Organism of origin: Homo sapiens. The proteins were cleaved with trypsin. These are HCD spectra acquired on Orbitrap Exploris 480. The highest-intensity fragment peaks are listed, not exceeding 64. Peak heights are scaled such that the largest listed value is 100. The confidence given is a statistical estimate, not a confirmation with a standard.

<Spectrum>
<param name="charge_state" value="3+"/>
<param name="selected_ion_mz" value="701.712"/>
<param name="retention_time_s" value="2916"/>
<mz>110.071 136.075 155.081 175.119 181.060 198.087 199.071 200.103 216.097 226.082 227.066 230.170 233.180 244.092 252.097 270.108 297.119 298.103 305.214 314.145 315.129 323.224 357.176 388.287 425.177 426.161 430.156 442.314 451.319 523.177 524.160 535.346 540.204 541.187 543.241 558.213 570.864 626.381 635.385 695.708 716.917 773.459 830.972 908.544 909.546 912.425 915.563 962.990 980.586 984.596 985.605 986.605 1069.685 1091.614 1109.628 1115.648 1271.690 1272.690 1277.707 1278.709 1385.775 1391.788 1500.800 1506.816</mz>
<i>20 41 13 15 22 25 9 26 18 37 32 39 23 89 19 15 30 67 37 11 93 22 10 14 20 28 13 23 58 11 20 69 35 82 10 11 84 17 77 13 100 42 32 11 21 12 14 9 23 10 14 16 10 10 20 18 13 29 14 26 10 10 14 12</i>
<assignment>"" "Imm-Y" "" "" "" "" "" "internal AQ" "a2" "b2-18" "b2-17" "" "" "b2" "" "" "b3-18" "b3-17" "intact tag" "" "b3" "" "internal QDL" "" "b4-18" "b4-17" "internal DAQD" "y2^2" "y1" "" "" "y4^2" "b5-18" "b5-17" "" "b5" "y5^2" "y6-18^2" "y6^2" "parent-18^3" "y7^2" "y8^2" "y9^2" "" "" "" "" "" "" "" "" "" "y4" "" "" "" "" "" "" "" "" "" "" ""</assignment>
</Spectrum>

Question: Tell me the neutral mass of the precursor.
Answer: Computed: 2102.114 Da. Method: (m/z − 1.00728) × 3.

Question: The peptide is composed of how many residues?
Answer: 13 residues in total.

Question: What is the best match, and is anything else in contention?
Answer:
  QDAQDLYEAGEK[TMTpro]K[TMTpro] - 0.99

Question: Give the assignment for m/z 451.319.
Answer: Assignment for m/z 451.319: y1, i.e. the last residue (K), charge 1+.

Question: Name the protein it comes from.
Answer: Annexin A4 (ANXA4, P09525), residues 173 to 185.

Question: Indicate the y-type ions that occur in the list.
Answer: y1, y2, y4, y5, y6, y7, y8 and y9.

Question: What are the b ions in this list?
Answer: b2, b3 and b5.